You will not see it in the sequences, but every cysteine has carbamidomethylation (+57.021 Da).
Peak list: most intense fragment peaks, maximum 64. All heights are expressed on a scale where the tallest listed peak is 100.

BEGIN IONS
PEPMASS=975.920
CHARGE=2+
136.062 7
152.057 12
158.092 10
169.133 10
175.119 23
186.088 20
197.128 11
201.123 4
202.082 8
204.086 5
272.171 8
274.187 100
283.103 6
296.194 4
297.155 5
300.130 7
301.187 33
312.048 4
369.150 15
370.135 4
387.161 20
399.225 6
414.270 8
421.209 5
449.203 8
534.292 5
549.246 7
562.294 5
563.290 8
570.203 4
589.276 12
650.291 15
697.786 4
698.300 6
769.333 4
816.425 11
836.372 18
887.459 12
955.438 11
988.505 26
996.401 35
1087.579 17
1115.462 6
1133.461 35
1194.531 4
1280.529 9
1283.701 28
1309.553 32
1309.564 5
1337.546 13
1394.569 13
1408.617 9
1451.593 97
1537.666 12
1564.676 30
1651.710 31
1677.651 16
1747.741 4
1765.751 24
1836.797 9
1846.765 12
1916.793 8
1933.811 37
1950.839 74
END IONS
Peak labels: 158.092: a2, 175.119: y1, 186.088: b2, 201.123: internal SL, 202.082: internal NS, 274.187: y2, 283.103: b3-NH3, 300.130: b3, 369.150: b4-H2O, 370.135: b4-NH3, 387.161: b4, 549.246: y4, 650.291: y5, 697.786: y11^2, 836.372: y6, 955.438: b10, 996.401: y7, 1115.462: b11, 1133.461: y8, 1280.529: y9, 1337.546: y10, 1394.569: y11, 1451.593: y12, 1564.676: y13, 1651.710: y14, 1677.651: b15, 1747.741: y15-H2O, 1765.751: y15, 1836.797: y16, 1950.839: precursor
Best hit: NANSLGGGFHCWTCDVR
Match confidence: 0.99
Modified residues: only the fixed ones | Monoisotopic mass: 1949.8261 Da | Matched intensity: 63% | Cleavages seen: 15 of 16 | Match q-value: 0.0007 | Organism: Mus musculus | Residues the ladder does not order: C14-D15

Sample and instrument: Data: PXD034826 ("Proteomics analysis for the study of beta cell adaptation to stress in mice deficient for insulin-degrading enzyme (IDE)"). The sample was taken from Mus musculus. Sample details: strain: NOD; material: pancreatic islets. The digest was prepared with trypsin. Which instrument? timsTOF. The software merged each recognised isotope cluster into one peak at charge 1.